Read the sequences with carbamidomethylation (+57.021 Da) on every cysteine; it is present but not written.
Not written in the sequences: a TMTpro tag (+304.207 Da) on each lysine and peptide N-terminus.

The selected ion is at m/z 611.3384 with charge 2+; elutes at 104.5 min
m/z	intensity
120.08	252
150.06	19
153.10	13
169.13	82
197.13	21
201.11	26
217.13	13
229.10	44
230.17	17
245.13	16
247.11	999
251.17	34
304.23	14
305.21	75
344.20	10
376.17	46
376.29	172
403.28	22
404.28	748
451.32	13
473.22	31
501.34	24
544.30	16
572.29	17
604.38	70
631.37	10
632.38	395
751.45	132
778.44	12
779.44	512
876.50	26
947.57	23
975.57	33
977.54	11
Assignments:
  150.06 y1
  247.11 y2
  404.28 b1
  501.34 b2
  632.38 b3
  779.44 b4
  876.50 b5
  975.57 b6
  229.10 y2-H2O
  376.29 a1
  604.38 a3
  751.45 a4
  947.57 a6
  169.13 int PV-CO
  197.13 int PV
  217.13 int FP-CO
  245.13 int FP
  344.20 int FPV
  376.17 int PMF
  473.22 int PMFP
  572.29 int PMFPV
  120.08 imm F
  305.21 tag ion
Possible sequences:
1) VPMFPVPM	0.99
PTMs: only the fixed ones; Calculated monoisotopic mass: 1220.6622 Da; Explained intensity: 95%; Bonds covered: 7 of 7; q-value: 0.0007; Cleavage: one end was not made by the enzyme

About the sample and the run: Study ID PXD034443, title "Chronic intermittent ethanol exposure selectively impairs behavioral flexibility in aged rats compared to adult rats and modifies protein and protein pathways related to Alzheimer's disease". The sample is from Rattus norvegicus. Sample conditions: material: hippocampus; time: young adult (8 weeks old at start); tmt mix: ethanol gavage and water gavage rats; fraction: 18. The peptides come from proteins digested with trypsin. Instrument | Q Exactive HF.